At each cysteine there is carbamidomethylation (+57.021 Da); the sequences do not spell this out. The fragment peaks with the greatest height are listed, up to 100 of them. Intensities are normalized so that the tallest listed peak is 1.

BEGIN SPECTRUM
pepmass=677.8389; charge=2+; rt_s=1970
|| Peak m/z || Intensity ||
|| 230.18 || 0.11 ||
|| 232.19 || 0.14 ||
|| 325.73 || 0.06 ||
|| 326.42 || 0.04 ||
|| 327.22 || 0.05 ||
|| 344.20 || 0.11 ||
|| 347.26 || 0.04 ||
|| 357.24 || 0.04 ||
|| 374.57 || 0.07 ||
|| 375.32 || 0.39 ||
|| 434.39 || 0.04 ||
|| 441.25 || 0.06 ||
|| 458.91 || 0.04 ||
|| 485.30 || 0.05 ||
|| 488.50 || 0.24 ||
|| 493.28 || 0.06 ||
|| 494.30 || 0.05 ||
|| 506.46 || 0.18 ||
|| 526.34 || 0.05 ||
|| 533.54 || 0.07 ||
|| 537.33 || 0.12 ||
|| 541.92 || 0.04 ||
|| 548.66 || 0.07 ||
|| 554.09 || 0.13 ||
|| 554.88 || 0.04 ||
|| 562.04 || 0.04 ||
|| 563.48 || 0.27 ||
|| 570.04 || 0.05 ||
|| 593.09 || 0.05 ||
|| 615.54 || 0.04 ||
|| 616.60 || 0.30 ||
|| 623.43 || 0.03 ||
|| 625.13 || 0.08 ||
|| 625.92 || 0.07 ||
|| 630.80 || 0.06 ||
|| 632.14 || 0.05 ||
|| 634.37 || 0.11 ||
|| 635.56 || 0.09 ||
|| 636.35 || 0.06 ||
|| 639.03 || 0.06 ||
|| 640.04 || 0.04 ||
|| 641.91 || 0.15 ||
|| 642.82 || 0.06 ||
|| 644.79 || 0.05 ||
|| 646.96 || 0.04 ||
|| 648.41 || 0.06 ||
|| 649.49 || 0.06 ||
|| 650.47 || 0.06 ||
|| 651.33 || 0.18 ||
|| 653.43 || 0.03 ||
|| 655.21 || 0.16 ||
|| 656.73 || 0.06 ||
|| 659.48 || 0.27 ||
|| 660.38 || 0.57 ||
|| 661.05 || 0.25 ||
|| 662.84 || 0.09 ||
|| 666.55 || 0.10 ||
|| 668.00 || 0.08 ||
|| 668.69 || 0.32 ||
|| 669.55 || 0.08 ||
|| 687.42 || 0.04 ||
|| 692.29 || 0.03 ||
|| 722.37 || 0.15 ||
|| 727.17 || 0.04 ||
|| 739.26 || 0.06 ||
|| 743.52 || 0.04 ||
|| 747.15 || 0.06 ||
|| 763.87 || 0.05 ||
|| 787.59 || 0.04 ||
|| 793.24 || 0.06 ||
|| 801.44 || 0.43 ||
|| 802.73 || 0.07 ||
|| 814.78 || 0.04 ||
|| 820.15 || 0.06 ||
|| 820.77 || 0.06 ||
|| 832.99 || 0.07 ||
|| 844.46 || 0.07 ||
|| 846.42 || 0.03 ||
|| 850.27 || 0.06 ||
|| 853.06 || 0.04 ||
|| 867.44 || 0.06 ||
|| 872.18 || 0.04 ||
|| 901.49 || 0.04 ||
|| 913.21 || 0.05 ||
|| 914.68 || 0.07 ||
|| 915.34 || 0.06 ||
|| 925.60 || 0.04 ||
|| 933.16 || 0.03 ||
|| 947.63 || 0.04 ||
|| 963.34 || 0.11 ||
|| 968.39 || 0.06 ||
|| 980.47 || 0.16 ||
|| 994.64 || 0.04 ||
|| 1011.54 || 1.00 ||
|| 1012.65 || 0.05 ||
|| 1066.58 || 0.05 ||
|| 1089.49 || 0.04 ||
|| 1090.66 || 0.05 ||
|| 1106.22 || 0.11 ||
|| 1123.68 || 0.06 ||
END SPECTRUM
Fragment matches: y2 = 232.19, y3 = 375.32, y4 = 488.50, y5 = 616.60, y6 = 687.42, y7 = 801.44, y8 = 914.68, y9 = 1011.54, y9++ = 506.46, y10++ = 563.48, b2 = 230.18, b3 = 344.20, b4 = 441.25, b5 = 554.09, b7 = 739.26, b8 = 867.44, b9 = 980.47, b10 = 1123.68, y3-H2O = 357.24, y9-NH3 = 994.64, b3-NH3 = 327.22, b5-NH3 = 537.33, b6-NH3 = 651.33, b7-NH3 = 722.37, a5 = 526.34, parent-H2O++ = 668.69, y9 iso1 = 1012.65
Match: DNNPINAQIE[+14.0157]GR (strong)
Calculated monoisotopic mass: 1353.6637 Da
Measured neutral mass: 1353.663 Da
Order not shown by the fragments: D1-N2, G11-R12

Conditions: Sample origin: Verticillium longisporum. Sample details: strain: Vl43; material: culture supernatant (exoproteome); medium: simulated xylem medium; time: 4 days in test medium after 4 days pre-culture. Protease used: trypsin. Spectra were acquired by CID fragmentation; the instrument was LTQ Orbitrap Velos. The fragment scans are low resolution (about ±0.5 m/z).